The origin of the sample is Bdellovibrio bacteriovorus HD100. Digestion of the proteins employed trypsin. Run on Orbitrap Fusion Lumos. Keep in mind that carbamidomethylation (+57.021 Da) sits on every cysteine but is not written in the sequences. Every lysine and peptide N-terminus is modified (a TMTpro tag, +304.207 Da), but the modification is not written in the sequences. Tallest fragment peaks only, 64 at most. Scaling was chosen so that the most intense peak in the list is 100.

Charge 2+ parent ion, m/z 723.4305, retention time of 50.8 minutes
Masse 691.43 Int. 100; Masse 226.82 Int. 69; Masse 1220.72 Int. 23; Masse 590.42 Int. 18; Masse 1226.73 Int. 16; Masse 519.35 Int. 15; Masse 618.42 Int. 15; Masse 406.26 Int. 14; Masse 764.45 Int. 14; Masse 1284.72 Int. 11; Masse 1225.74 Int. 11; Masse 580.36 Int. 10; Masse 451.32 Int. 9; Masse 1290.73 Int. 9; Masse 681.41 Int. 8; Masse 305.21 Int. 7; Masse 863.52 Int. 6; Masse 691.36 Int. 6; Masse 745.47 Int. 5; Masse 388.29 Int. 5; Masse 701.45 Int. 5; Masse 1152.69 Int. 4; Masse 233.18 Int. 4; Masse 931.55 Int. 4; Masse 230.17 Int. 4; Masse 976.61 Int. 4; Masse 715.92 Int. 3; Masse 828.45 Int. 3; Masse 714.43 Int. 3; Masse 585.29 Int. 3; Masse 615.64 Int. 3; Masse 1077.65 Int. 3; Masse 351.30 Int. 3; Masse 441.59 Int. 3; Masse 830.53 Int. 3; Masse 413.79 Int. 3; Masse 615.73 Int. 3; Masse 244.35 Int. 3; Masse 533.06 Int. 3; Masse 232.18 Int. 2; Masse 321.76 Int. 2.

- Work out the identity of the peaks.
  305.21 intact tag, 406.26 b1, 451.32 y1, 519.35 b2, 580.36 y2, 590.42 a3, 618.42 b3, 681.41 y3, 691.43 precursor-CH4SO²⁺, 701.45 b4-CH4SO, 714.43 precursor-H2O²⁺, 764.45 y4-CH4SO, 828.45 y4, 863.52 y5-CH4SO, 976.61 y6-CH4SO

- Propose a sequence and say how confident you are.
  TLVM(+15.99)TEK [0.99]

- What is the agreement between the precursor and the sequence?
  Calculated m/z: 723.4301; error: +0.6 ppm.

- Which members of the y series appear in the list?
  y1, y2, y3 and y4.

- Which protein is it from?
  Putative solute-binding periplasmic protein of ABC transport (ssuA, Q6MJM3), residues 231 to 237.

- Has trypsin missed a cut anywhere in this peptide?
  No missed cleavages.